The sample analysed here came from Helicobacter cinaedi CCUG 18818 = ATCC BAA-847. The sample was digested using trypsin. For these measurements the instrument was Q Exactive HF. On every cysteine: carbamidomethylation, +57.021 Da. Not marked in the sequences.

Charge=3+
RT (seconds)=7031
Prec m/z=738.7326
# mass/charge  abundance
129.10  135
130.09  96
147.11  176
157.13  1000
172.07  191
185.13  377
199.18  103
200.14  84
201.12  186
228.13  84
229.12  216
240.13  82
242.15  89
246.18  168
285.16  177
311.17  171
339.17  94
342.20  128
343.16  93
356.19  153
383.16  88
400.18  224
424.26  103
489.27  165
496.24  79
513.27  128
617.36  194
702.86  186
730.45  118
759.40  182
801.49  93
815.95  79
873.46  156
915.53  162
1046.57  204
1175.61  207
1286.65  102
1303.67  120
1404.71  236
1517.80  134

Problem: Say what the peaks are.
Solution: 147.11 (y1), 246.18 (y2), 489.27 (y4), 617.36 (y5), 730.45 (y6), 915.53 (y8), 1046.57 (y9), 1175.61 (y10), 1303.67 (y11), 1404.71 (y12), 702.86 (y12++), 1517.80 (y13), 759.40 (y13++), 815.95 (y14++), 873.46 (y15++), 185.13 (b2), 242.15 (b3), 356.19 (b4), 129.10 (y1-H2O), 130.09 (y1-NH3), 1286.65 (y11-NH3), 339.17 (b4-NH3), 157.13 (a2), 172.07 (int. GN), 200.14 (int. NI-CO), 201.12 (int. ID-CO), 228.13 (int. NI), 229.12 (int. ID), 285.16 (int. LGN), 342.20 (int. IDI), 343.16 (int. NID), 400.18 (int. GNID)

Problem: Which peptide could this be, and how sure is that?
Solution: ALGNIDILTQEMNALKNEVK
Confidence in the match: 99%
Other candidates: nothing close

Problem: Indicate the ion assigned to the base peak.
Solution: The identity of the m/z 157.13 peak is a2: the first 2 residues (AL), charge 1+, minus CO.

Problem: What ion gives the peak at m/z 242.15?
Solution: mz=242.15; ion=b3; description=the first 3 residues (ALG), charge 1+

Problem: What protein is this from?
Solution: Uncharacterized protein (HCBAA847_0722, A0AAI8MLY5), residues 66 to 85 (not unique: other genes encoding it, 1).